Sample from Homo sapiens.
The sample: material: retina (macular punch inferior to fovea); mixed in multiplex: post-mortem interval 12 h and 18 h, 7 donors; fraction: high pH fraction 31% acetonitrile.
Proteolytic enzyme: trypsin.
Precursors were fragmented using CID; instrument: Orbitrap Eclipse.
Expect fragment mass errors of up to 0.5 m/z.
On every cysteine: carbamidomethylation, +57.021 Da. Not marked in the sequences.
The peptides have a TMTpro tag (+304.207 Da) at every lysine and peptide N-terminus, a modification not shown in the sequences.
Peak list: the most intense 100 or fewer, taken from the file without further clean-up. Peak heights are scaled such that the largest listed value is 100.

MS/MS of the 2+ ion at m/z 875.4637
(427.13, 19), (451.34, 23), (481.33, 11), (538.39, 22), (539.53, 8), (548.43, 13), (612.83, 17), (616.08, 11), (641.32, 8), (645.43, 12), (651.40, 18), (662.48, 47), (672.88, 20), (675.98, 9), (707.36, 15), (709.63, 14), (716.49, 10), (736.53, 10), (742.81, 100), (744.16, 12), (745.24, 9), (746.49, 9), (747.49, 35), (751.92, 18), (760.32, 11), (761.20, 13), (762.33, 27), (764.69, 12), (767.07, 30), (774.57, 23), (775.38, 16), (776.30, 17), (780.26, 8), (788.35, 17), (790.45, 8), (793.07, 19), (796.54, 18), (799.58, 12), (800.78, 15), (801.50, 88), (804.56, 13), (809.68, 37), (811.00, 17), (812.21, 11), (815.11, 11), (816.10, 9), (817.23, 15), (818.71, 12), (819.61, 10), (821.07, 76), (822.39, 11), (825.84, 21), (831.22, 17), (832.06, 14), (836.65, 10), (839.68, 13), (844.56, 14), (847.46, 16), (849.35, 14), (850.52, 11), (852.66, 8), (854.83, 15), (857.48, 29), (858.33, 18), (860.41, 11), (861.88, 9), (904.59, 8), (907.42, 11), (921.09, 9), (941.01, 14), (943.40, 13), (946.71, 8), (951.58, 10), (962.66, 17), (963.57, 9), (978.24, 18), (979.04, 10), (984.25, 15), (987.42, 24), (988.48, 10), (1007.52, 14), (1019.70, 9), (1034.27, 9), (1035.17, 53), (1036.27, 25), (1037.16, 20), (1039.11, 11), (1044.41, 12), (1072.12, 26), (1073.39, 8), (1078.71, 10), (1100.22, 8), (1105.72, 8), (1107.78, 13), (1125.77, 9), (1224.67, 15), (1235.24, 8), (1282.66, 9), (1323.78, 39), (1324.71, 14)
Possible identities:
1. LQVGFIDFVCTF	0.75
2. something else	0.25
Observed mass: 1748.913 Da
Marked peaks: 427.13 = y(3) +CTF | 788.35 = y(6) +DFV | 645.43 = b(3) +LQV | 849.35 = b(5) +GF | 962.66 = b(6) +I | 1224.67 = b(8) +DF | 1323.78 = b(9) +V | 963.57 = b(6) isotope | 1324.71 = b(9) isotope